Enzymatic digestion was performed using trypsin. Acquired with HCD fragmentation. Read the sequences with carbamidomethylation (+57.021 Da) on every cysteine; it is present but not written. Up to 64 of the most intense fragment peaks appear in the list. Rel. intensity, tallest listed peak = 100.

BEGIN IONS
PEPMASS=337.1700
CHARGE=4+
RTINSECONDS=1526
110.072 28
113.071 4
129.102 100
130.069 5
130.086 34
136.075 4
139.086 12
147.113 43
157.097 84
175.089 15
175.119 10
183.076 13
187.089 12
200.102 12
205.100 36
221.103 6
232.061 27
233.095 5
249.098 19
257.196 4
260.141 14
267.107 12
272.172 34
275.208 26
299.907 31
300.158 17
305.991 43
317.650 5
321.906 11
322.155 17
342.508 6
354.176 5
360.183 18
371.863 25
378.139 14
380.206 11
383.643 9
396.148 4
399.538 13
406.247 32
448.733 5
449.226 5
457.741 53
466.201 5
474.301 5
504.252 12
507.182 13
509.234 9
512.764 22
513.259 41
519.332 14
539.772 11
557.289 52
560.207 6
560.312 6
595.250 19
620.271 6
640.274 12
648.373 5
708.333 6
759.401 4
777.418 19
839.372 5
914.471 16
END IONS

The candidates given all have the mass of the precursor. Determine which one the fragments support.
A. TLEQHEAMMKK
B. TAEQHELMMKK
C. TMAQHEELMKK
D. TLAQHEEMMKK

C. Tally of matched b and y ions: 3 for A, 3 for B, 11 for C and 3 for D.

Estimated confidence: 0.99
Annotation:
147.113  y(1)
275.208  y(2)
406.247  y(3)
519.332  y(4)
648.373  y(5)
777.418  y(6)
914.471  y(7)
457.741  y(7)^2
557.289  y(9)^2
371.863  y(9)^3
233.095  b(2)
129.102  y(1)-18
130.086  y(1)-17
257.196  y(2)-18
759.401  y(6)-18
380.206  y(6)-18^2
448.733  y(7)-18^2
449.226  y(7)-17^2
512.764  y(8)-18^2
513.259  y(8)-17^2
205.100  a(2)
200.102  int. AQ
249.098  int. HE-18
260.141  int. MK
267.107  int. HE
378.139  int. HEE-18
396.148  int. HEE
466.201  int. AQHE
509.234  int. HEEL
110.072  immonium H